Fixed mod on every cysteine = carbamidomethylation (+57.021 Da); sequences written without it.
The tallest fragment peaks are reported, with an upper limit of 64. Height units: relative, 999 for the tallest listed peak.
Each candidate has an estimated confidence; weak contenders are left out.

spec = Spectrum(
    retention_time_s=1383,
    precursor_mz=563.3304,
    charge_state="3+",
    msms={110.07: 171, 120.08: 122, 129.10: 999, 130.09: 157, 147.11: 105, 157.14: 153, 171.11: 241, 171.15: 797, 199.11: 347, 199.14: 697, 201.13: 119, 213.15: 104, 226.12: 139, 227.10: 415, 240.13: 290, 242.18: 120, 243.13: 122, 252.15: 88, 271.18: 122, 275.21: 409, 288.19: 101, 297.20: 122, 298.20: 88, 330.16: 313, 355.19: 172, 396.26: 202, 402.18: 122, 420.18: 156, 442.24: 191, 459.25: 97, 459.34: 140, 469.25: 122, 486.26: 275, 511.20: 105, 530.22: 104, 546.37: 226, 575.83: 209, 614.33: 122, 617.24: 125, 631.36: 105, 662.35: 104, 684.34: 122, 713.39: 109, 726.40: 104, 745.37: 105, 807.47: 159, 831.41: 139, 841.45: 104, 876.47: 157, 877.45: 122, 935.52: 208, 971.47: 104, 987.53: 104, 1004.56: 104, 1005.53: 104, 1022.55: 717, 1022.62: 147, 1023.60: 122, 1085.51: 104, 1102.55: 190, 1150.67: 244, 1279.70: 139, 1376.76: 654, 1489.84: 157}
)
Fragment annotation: 147.11 [y1 +K] | 275.21 [y2 +K] | 546.37 [y5 +SAL] | 807.47 [y7 +NF] | 935.52 [y8 +Q] | 1022.55 [y9 +S] | 1150.67 [y10 +K] | 575.83 [y10^2] | 1279.70 [y11 +E] | 1376.76 [y12 +P] | 1489.84 [y13 +I] | 199.14 [b2 +VV] | 129.10 [y1-H2O] | 130.09 [y1-NH3] | 1004.56 [y9-H2O] | 1005.53 [y9-NH3] | 631.36 [y11-H2O^2] | 171.15 [a2] | 355.19 [internal PEK]
Possible sequences: {"VVIPEKSQNFSALKK": 0.99}
Mods: none
Elemental formula: C77H130N20O22
Theoretical neutral mass: 1686.9669 Da
Error: +1.5 ppm
Intensity explained: 48%
Cleavages seen: 10 of 14
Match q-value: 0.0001
Precursor neutral mass: 1686.969 Da
Stretches of unproven order: N9-F10, S11-L13

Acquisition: Organism of origin: Oryctolagus cuniculus. Conditions of this sample: strain: paternal line R; material: seminal plasma; extract: 1D SDS-PAGE gel slices, in-gel trypsin digest. Proteins were cut into peptides with trypsin. The instrument in this experiment was TripleTOF 5600.